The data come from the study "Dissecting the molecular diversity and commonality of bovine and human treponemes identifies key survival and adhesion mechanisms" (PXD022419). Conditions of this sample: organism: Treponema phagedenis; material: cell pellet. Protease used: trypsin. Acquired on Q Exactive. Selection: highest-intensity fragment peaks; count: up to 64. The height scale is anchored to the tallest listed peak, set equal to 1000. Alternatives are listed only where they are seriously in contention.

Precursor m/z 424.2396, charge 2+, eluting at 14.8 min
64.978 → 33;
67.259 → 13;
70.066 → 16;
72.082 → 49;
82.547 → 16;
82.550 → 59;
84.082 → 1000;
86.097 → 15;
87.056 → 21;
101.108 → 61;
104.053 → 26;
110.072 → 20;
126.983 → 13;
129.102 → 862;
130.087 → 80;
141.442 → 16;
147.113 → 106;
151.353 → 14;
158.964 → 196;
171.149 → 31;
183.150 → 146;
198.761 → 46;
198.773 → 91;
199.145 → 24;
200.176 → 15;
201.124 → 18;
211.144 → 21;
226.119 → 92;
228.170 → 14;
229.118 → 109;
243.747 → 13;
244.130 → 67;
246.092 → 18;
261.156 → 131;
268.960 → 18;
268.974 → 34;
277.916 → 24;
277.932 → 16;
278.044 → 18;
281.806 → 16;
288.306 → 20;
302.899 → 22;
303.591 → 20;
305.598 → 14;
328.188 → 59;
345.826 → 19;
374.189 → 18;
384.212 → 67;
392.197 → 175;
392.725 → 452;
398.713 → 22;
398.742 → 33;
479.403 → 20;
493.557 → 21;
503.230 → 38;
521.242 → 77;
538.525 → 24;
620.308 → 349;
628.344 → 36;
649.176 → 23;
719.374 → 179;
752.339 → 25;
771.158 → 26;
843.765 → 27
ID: KVVEMNK
Reliability: very strong, 99%
Modifications: none | Formula: C36H66N10O11S | Theoretical neutral mass: 846.4633 Da | Explained intensity: 63% | Bonds covered: 6 of 6 | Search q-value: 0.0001 | Protein match: Small ribosomal subunit protein uS19 (rpsS, A0A0B7H047)
Identified fragments:
72.082,V immonium
84.082,K-NH3 immonium
87.056,N immonium
101.108,a1+
104.053,M immonium
129.102,y1-H2O+
130.087,y1-NH3+
147.113,y1+
200.176,a2+
211.144,b2-NH3+
228.170,b2+
244.130,y2-NH3+
261.156,y2+
328.188,internal VVE
374.189,y3-H2O+
392.197,y3+
503.230,y4-H2O+
521.242,y4+
620.308,y5+
719.374,y6+